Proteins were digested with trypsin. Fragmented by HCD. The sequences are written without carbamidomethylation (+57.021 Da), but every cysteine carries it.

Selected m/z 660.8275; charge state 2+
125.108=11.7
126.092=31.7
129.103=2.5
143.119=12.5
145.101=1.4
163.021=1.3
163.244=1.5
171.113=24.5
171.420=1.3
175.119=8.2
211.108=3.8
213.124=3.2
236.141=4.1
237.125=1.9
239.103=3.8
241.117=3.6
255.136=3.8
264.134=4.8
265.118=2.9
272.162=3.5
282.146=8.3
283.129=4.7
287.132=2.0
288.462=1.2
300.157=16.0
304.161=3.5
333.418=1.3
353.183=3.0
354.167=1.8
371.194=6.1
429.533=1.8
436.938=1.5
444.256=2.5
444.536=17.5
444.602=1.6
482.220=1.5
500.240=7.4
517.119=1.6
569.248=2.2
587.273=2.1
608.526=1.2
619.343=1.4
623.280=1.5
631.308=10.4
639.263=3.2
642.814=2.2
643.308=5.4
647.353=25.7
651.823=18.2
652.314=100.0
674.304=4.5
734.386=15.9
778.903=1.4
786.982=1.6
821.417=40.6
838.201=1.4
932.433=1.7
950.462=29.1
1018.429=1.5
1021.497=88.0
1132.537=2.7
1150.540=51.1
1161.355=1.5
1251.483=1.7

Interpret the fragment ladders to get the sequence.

Taking the precursor at m/z 660.8275 with its charge of 2+, we get a neutral mass of 1319.640 Da.

y-ion ladder, read starting at the C-terminus, from H2O plus a proton (19.018):
y1 175.119: +156.101 = R
y2 304.161: +129.042 = E
y? 647.353: +343.192 = a gap, not read here
y? 734.386: +87.033 = S
y? 821.417: +87.031 = S
y? 950.462: +129.045 = E
y? 1021.497: +71.035 = A
y? 1150.540: +129.043 = E
The gap from the last y ion to the whole peptide (MH+) is 170.11, which corresponds to perhaps A + V, or G + L/I (order unknown)

b series, reading in from the N-terminus, initial value a proton (1.007):
b? 171.113: +170.106 = perhaps A + V, or G + L/I (order unknown)
b? 300.157: +129.044 = E
b? 371.194: +71.037 = A
b? 500.240: +129.046 = E
b? 587.273: +87.033 = S
b? 674.304: +87.031 = S

From these steps alone: (170.106 Da)EAESS(343.192 Da)ER.

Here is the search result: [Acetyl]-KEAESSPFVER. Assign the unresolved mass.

170.106: [Acetyl]-K, 170.106 by calculation
343.192: PFV, 343.190 by calculation
Total: 1319.636 Da calculated, 1319.640 Da from the precursor.

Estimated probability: 99%
Marked peaks:
* 143.119 = a1
* 171.113 = b1
* 175.119 = y1
* 272.162 = a2
* 282.146 = b2-H2O
* 283.129 = b2-NH3
* 287.132 = y2-NH3
* 300.157 = b2
* 304.161 = y2
* 353.183 = b3-H2O
* 354.167 = b3-NH3
* 371.194 = b3
* 500.240 = b4
* 587.273 = b5
* 647.353 = y5
* 651.823 = prec-H2O^2+
* 652.314 = prec-NH3^2+
* 674.304 = b6
* 734.386 = y6
* 821.417 = y7
* 950.462 = y8
* 1021.497 = y9
* 1132.537 = y10-H2O
* 1150.540 = y10